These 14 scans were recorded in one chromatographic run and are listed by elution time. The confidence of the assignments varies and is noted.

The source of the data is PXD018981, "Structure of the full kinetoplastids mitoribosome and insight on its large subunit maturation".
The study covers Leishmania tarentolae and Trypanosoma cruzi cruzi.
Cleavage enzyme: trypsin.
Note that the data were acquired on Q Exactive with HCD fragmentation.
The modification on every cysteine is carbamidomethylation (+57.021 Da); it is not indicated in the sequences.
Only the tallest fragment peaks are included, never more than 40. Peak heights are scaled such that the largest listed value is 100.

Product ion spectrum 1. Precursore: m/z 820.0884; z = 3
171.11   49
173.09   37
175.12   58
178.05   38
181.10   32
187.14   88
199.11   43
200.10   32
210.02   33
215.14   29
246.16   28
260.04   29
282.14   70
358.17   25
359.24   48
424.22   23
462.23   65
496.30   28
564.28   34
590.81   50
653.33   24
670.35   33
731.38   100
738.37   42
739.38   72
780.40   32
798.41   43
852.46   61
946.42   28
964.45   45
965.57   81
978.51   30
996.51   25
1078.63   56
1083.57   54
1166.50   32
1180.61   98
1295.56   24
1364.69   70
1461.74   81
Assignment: QALQSAAQPTPPSPPQQQQDLAR via the M+1 peak - 0.90
Matched peaks:
| m/z | ion |
|---|---|
| 731.38 | y13^2 |
| 1180.61 | y10 |
| 1461.74 | y13 |
| 282.14 | internal PPS |
| 1364.69 | y12 |
| 175.12 | y1 |
| 590.81 | y10^2 |
| 171.11 | internal PT-28 |
| 359.24 | y3 |
| 798.41 | b8 |
| 199.11 | internal PT |
| 670.35 | b7 |
| 181.10 | internal PT-18 |
| 200.10 | b2 |
| 780.40 | b8-18 |
| 978.51 | b10-18 |
| 246.16 | y2 |
| 996.51 | b10 |
| 358.17 | internal QSAA |
| 653.33 | b7-17 |
| 424.22 | b4-17 |

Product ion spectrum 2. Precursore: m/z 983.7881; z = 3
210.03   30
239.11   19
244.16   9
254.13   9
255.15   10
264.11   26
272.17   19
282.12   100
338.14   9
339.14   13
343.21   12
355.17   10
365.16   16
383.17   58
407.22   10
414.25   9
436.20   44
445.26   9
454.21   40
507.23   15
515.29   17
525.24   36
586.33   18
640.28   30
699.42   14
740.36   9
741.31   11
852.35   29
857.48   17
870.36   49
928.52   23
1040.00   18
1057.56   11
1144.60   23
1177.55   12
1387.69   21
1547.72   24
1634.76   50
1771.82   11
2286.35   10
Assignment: SGHTAADTEPPLHSCGGESEASALATAAPR via the M+1 peak - 0.99
Matched peaks:
| m/z | ion |
|---|---|
| 282.12 | b3 |
| 383.17 | b4 |
| 1634.76 | y17 |
| 870.36 | b9 |
| 436.20 | b5-18 |
| 454.21 | b5 |
| 525.24 | b6 |
| 640.28 | b7 |
| 852.35 | b9-18 |
| 264.11 | b3-18 |
| 1547.72 | y16 |
| 1144.60 | y12 |
| 928.52 | y10 |
| 1387.69 | y15 |
| 239.11 | internal HT |
| 272.17 | y2 |
| 586.33 | y6 |
| 1040.00 | y21^2 |
| 515.29 | y5 |
| 857.48 | y9 |
| 365.16 | b4-18 |
| 507.23 | b6-18 |
| 699.42 | y7 |
| 343.21 | y3 |
| 1177.55 | b12 |
| 741.31 | b8 |
| 1057.56 | y11 |
| 1771.82 | y18 |
| 355.17 | a4 |
| 255.15 | y2-17 |
| 414.25 | y4 |
| 254.13 | a3 |
| 445.26 | internal PPLH |

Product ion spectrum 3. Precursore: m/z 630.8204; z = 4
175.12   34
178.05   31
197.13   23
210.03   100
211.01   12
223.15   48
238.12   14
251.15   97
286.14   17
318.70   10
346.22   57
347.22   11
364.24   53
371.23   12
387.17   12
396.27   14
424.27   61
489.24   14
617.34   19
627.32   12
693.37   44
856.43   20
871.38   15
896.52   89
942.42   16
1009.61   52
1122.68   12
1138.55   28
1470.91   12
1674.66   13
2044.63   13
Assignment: RAPVPDGYQLN(deam)GIPVADEGSAQHK - 0.50 or RAPVPDGYQLNGIPVADEGSAQHK via the M+1 peak - 0.35
Either deamidation, or the instrument picked a heavier isotope.
Matched peaks (top candidate):
| m/z | ion |
|---|---|
| 424.27 | b4 |
| 693.37 | b7 |
| 1138.55 | y11 |
| 856.43 | b8 |
| 286.14 | internal LN(deam)G |
| 942.42 | y9 |
| 871.38 | y8 |
| 396.27 | a4 |
| 627.32 | y6 |

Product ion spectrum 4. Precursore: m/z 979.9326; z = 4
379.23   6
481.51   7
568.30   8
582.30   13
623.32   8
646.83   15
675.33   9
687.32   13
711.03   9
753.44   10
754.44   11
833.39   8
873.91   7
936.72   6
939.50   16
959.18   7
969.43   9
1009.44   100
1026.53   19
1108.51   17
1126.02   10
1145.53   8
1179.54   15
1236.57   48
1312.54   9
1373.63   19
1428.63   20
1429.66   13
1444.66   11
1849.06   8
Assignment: GRGQALGLGESHEGGGSDGGCDDSTLAHGAVPCEGLYDR via the M+2 peak - 0.90
Matched peaks:
| m/z | ion |
|---|---|
| 1009.44 | y8 |
| 1236.57 | y11 |
| 1373.63 | y12 |
| 1026.53 | b11 |
| 1108.51 | y9 |
| 939.50 | b10 |
| 646.83 | b13^2 |
| 1179.54 | y10 |
| 687.32 | y12^2 |
| 582.30 | b12^2 |
| 1444.66 | y13 |
| 754.44 | b8 M+1 |
| 753.44 | b8 |
| 675.33 | b14^2 |
| 969.43 | b31^3 |
| 833.39 | b18^2 |
| 623.32 | y5 |

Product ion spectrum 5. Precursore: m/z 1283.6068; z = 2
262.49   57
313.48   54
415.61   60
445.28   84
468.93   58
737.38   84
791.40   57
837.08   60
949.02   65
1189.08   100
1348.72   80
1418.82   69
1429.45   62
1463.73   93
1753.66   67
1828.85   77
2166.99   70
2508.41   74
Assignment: TSPSSGDAAAAADDGAREVVYEGQLK via the M+1 peak - 0.60
Matched peaks:
| m/z | ion |
|---|---|
| 1189.08 | y24^2 |
| 1463.73 | y13 |
| 445.28 | y4 |
| 737.38 | y6 |
| 1348.72 | y12 |
| 1828.85 | b20 |

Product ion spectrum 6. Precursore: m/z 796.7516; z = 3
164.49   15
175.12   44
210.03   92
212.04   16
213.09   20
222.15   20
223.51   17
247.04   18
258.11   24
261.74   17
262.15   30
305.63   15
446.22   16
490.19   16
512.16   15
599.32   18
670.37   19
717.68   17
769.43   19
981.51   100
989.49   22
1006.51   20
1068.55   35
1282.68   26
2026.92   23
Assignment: LGYHLATSYVTLSPDVAHTSVR via the M+1 peak - 0.90
Matched peaks:
| m/z | ion |
|---|---|
| 981.51 | y9 |
| 175.12 | y1 |
| 1068.55 | y10 |
| 1282.68 | y12 |
| 1006.51 | b9 |
| 213.09 | internal PD |
| 769.43 | y7 |
| 670.37 | y6 |
| 599.32 | y5 |

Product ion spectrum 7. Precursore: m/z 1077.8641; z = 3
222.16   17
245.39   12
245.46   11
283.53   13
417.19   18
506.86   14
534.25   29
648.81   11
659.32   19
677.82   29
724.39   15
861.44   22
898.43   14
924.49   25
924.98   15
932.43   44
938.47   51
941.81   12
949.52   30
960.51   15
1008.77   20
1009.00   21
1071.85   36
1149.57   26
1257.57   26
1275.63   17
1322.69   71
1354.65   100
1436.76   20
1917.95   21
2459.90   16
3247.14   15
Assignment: RMELEQQRIEASQYLPPVEPTAEQACR via the M+2 peak - 0.60
Matched peaks:
| m/z | ion |
|---|---|
| 1354.65 | y12 |
| 938.47 | b15^2 |
| 932.43 | y8 |
| 534.25 | y4 |
| 677.82 | y12^2 |
| 1257.57 | y11 |
| 1149.57 | b19^2 |
| 659.32 | b5 |
| 417.19 | b3 |
| 1275.63 | b22-17^2 |
| 648.81 | b10-17^2 |

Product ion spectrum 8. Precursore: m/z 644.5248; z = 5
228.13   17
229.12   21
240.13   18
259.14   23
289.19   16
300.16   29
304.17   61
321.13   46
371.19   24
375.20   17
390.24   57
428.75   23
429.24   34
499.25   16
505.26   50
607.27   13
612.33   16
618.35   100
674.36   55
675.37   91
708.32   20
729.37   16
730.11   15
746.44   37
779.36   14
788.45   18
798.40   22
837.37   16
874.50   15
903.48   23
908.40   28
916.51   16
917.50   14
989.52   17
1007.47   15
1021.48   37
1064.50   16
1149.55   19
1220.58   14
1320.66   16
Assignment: FGVAGQQHWAELQAVKDEAYDQKLDTAAK via the M+1 peak - 0.90
Matched peaks:
| m/z | ion |
|---|---|
| 618.35 | y6 |
| 304.17 | b3 |
| 390.24 | y4 |
| 505.26 | y5 |
| 746.44 | y7 |
| 429.24 | y8-17^2 |
| 371.19 | internal ELQ |
| 428.75 | y8-18^2 |
| 798.40 | y14^2 |
| 229.12 | internal LD |
| 989.52 | y9 |
| 375.20 | b4 |
| 228.13 | internal GVA |
| 289.19 | y3 |
| 1064.50 | b10-18 |
| 1320.66 | y23-18^2 |
| 874.50 | y8 |

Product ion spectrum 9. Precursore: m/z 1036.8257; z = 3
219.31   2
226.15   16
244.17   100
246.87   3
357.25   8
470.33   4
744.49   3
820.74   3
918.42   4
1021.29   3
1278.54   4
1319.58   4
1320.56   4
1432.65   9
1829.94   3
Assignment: GGDRGFRGDGSTDNGHQVTSMYLNDLLPK via the M+1 peak - 0.60
Matched peaks:
| m/z | ion |
|---|---|
| 244.17 | y2 |
| 226.15 | y2-18 |
| 1432.65 | b27^2 |
| 357.25 | y3 |
| 1278.54 | b13 |
| 470.33 | y4 |
| 1319.58 | b25^2 |
| 918.42 | b9 |

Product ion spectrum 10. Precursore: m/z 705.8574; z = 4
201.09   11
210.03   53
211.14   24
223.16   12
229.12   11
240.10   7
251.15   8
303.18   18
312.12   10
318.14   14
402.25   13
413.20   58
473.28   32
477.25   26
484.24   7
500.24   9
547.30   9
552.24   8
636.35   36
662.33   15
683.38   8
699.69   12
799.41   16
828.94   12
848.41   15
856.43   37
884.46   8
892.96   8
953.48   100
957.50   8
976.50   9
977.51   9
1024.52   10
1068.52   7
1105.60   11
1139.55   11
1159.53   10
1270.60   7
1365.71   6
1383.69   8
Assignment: LPPGVYHASSSLSSPSLDAPGYYAVAGR via the M+1 peak - 0.90
Matched peaks:
| m/z | ion |
|---|---|
| 953.48 | y9 |
| 413.20 | internal PSLD |
| 856.43 | y8 |
| 636.35 | y6 |
| 473.28 | y5 |
| 477.25 | y9^2 |
| 211.14 | b2 |
| 303.18 | y3 |
| 799.41 | y7 |
| 318.14 | internal PGY |
| 402.25 | y4 |
| 229.12 | internal LD |
| 1139.55 | y11 |
| 1024.52 | y10 |
| 552.24 | internal PGYYA |
| 1383.69 | b14 |
| 484.24 | internal PSLDA |

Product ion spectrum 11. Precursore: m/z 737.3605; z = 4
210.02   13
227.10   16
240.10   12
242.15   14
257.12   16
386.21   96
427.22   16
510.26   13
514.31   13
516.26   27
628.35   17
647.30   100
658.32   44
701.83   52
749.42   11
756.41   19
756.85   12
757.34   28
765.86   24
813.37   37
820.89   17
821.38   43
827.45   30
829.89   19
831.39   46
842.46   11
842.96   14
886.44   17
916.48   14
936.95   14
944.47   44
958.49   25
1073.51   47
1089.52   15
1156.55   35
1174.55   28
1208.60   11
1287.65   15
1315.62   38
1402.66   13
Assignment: DRMIMPSLETLQQSPEMMAQNKPGGR via the M+1 peak - 0.99
Matched peaks:
| m/z | ion |
|---|---|
| 647.30 | b5 |
| 386.21 | y4 |
| 701.83 | y13^2 |
| 1073.51 | b9 |
| 831.39 | b7 |
| 658.32 | y12^2 |
| 944.47 | b8 |
| 821.38 | y15-17^2 |
| 1315.62 | y12 |
| 813.37 | b7-18 |
| 1156.55 | b10-18 |
| 827.45 | y8 |
| 1174.55 | b10 |
| 757.34 | y14-17^2 |
| 516.26 | b4 |
| 958.49 | y9 |
| 765.86 | y14^2 |
| 829.89 | y15^2 |
| 756.41 | y7 |
| 628.35 | y6 |
| 820.89 | y15-18^2 |
| 227.10 | internal PE |
| 427.22 | internal PSLE |
| 257.12 | internal QQ |
| 1089.52 | y10 |
| 1287.65 | b11 |
| 936.95 | y17^2 |
| 916.48 | a8 |
| 242.15 | internal LQ |
| 1402.66 | y13 |
| 514.31 | y5 |
| 756.85 | y14-18^2 |

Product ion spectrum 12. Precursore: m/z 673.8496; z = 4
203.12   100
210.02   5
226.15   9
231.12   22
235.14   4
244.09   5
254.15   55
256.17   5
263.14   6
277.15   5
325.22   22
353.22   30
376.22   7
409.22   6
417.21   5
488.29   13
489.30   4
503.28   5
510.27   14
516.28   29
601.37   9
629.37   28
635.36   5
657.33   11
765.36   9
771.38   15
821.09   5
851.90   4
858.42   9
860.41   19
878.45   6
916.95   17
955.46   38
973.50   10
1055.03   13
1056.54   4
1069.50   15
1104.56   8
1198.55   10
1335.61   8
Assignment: VMPGVVYLIGGKAAHENPSNFTAYR via the M+1 peak - 0.99
Matched peaks:
| m/z | ion |
|---|---|
| 203.12 | a2 |
| 254.15 | internal PGV |
| 955.46 | y8 |
| 353.22 | internal PGVV |
| 516.28 | internal PGVVY |
| 629.37 | internal PGVVYL |
| 231.12 | b2 |
| 860.41 | y16^2 |
| 916.95 | y17^2 |
| 1069.50 | y9 |
| 771.38 | y6 |
| 510.27 | y4 |
| 1055.03 | y19^2 |
| 657.33 | y5 |
| 1198.55 | y10 |
| 973.50 | y18^2 |
| 858.42 | y7 |
| 1104.56 | y20^2 |
| 1335.61 | y11 |
| 376.22 | internal VYL |
| 409.22 | y3 |
| 263.14 | internal VY |
| 821.09 | y23^3 |
| 256.17 | internal GVV |
| 244.09 | internal EN |
| 277.15 | internal YL |
| 235.14 | internal VY-28 |
| 851.90 | y16-17^2 |

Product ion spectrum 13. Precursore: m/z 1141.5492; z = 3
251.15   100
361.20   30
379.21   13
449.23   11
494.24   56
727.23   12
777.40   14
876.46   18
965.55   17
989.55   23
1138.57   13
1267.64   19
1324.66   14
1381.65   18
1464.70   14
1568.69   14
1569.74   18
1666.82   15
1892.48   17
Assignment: HLQDPSVVLTYAEGDEVWDEGDYEELKRK via the M+2 peak - 0.90
Matched peaks:
| m/z | ion |
|---|---|
| 251.15 | b2 |
| 494.24 | b4 |
| 361.20 | b3-18 |
| 989.55 | b9 |
| 1381.65 | y11 |
| 876.46 | b8 |
| 965.55 | y7 |
| 1666.82 | y13 |
| 777.40 | b7 |
| 379.21 | b3 |

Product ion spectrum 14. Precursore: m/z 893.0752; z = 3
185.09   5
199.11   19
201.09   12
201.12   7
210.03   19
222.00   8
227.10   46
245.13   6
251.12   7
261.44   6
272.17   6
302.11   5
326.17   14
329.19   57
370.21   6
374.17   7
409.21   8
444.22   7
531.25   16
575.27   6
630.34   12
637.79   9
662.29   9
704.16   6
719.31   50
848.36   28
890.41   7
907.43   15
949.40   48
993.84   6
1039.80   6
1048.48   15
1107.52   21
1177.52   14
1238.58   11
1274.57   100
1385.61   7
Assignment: LSNMSFQVAEM(ox)FPEVTEGMSDGPR via the M+2 peak - 0.90
Matched peaks:
| m/z | ion |
|---|---|
| 1274.57 | y12 |
| 329.19 | y3 |
| 719.31 | y7 |
| 949.40 | y9 |
| 227.10 | internal PE |
| 848.36 | y8 |
| 1107.52 | b10 |
| 199.11 | internal PE-28 |
| 531.25 | y5 |
| 907.43 | b8 |
| 1048.48 | y10 |
| 326.17 | internal PEV |
| 1177.52 | y11 |
| 201.09 | internal AE |
| 637.79 | y12^2 |
| 662.29 | y6 |
| 374.17 | internal FPE |
| 201.12 | b2 |
| 890.41 | b8-17 |
| 444.22 | y4 |
| 245.13 | internal FP |
| 272.17 | y2 |